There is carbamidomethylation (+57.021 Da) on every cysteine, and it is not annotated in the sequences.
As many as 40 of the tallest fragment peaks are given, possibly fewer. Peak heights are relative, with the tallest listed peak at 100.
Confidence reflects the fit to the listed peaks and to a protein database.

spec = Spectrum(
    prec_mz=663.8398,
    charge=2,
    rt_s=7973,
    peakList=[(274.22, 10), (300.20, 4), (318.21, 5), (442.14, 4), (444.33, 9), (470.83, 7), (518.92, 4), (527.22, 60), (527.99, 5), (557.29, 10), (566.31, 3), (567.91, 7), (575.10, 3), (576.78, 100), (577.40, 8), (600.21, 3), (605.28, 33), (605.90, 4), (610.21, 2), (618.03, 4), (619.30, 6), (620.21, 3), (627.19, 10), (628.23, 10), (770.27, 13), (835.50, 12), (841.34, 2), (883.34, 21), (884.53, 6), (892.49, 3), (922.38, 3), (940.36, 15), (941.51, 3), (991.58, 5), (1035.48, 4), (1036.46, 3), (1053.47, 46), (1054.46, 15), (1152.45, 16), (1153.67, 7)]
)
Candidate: (+42.01)-DCPAGNIIGLVGV
Probability correct: 0.75
Precursor neutral mass: 1325.665 Da
Peak identities: 274.22 = y3; 444.33 = y5; 557.29 = y6; 841.34 = y9; 770.27 = b7; 883.34 = b8; 940.36 = b9; 1053.47 = b10; 1152.45 = b11; 991.58 = y11-H2O; 922.38 = b9-H2O; 1035.48 = b10-H2O; 884.53 = b8 M+1; 941.51 = b9 M+1; 1054.46 = b10 M+1

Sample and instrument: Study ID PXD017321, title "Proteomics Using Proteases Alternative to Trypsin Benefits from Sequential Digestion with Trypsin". Sample organism: Schizosaccharomyces pombe OY26. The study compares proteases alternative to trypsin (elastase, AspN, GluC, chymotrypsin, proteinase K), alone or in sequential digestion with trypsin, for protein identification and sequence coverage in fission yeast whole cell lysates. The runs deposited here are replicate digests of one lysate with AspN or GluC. Recorded for this sample: strain: oy26; material: whole cell lysate; extract: in-gel digest with AspN. Protease used: Asp-N. Run on LTQ Orbitrap Elite, fragmented with CID. Fragment tolerance: 0.5 m/z.